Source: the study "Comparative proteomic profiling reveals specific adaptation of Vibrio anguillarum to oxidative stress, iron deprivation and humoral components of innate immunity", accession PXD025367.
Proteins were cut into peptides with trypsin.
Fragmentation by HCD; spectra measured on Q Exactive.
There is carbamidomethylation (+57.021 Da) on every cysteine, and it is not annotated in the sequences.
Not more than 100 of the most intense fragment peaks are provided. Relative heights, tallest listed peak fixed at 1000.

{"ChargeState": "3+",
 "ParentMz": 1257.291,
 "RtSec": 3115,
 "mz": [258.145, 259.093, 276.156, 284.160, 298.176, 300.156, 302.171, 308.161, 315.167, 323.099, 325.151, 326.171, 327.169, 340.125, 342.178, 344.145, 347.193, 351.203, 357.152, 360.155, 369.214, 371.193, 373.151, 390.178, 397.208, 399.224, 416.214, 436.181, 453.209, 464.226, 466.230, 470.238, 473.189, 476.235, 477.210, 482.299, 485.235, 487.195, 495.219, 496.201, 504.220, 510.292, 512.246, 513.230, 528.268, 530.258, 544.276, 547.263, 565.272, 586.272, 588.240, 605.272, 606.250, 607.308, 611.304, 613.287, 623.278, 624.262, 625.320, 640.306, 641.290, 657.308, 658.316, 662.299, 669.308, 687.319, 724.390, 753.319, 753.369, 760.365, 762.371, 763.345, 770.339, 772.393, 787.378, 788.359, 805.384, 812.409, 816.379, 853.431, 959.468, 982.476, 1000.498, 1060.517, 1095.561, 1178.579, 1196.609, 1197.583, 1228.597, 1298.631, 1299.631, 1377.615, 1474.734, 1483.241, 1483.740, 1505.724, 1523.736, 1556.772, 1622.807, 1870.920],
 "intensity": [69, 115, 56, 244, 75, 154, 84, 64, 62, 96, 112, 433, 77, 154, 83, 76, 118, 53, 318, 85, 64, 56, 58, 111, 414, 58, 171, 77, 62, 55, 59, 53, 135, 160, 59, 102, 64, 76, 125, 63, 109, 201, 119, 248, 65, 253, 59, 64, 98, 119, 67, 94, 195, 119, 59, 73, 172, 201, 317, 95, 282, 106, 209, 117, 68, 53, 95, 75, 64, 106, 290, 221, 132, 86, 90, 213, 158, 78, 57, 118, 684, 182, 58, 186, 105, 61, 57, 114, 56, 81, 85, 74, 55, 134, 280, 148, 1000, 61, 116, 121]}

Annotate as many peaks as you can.
258.145 -> y2-H2O; 259.093 -> internal-EE; 276.156 -> y2; 284.160 -> b3-H2O; 298.176 -> internal-TPV; 300.156 -> internal-DLA; 302.171 -> b3; 315.167 -> internal-SLN; 326.171 -> internal-PDL; 327.169 -> internal-PQT; 342.178 -> internal-LNN; 344.145 -> internal-DVE; 347.193 -> y3; 357.152 -> internal-NNQ; 360.155 -> internal-FPD; 390.178 -> internal-NQF; 397.208 -> internal-PDLA; 399.224 -> internal-AIDV; 416.214 -> b4; 464.226 -> internal-PQTH; 470.238 -> internal-LNNQ; 473.189 -> internal-DVEE; 476.235 -> y4; 504.220 -> internal-NNQF; 510.292 -> internal-PDLAI; 512.246 -> b5-H2O; 513.230 -> b5-NH3; 530.258 -> b5; 565.272 -> internal-PQTHT; 605.272 -> y5; 613.287 -> internal-PVTGEE; 625.320 -> internal-PDLAID; 640.306 -> b6-H2O; 641.290 -> b6-NH3; 658.316 -> b6; 662.299 -> y6; 753.369 -> y14-H2O(2+); 762.371 -> y14(2+); 763.345 -> y7; 787.378 -> b7-H2O; 788.359 -> b7-NH3; 805.384 -> b7; 959.468 -> y9; 1060.517 -> y10; 1197.583 -> y11; 1228.597 -> y22(2+); 1298.631 -> y12; 1299.631 -> y12 iso1; 1474.734 -> y27-NH3(2+); 1483.241 -> y27(2+); 1483.740 -> y27(2+) iso1; 1505.724 -> y14-H2O; 1523.736 -> y14; 1556.772 -> y28(2+); 1622.807 -> y15; 1870.920 -> y17

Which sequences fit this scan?
TSLNNQFPDLAIDVEEITFVPQTHTPVTGEEAEK
P(correct): 99%

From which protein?
Probable transcriptional regulatory protein EAY07_18780 (EAY07_18780, A0AAW4ALK5), residues 182 to 215.